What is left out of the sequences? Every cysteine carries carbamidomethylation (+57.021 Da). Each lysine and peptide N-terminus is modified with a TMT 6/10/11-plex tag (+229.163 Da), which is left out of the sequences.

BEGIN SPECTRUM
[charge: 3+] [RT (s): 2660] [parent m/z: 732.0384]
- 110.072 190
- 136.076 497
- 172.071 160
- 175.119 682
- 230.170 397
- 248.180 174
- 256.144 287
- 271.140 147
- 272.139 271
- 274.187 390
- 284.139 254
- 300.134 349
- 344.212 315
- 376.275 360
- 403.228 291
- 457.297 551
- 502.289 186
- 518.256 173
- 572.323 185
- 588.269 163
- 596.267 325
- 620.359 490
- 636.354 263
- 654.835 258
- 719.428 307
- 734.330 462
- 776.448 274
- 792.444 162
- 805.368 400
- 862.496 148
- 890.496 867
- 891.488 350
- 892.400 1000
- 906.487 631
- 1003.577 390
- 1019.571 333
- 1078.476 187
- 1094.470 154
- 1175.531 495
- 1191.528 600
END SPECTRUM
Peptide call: NIYVGNLPW[Oxidation]SASEDEVR
Match confidence: fair
Observed mass: 2193.093 Da
Peak identities:
mz,ion
175.119,y1
274.187,y2
403.228,y3
518.256,y4
734.330,y6
805.368,y7
892.400,y8
1094.470,y9
1191.528,y10
596.267,y10++
344.212,b1
457.297,b2
620.359,b3
719.428,b4
776.448,b5
890.496,b6
1003.577,b7
862.496,a6
172.071,int(GN)
271.140,int(VGN)
272.139,int(PW[Oxidation]-CO)
300.134,int(PW[Oxidation])
136.076,Imm-Y
230.170,tag ion

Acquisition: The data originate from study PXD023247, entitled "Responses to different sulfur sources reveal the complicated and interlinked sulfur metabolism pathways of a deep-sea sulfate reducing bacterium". Taxon: Oceanidesulfovibrio marinus. The peptides result from digestion with trypsin. The peptide ions were fragmented by HCD; the mass spectrometer was Q Exactive Plus.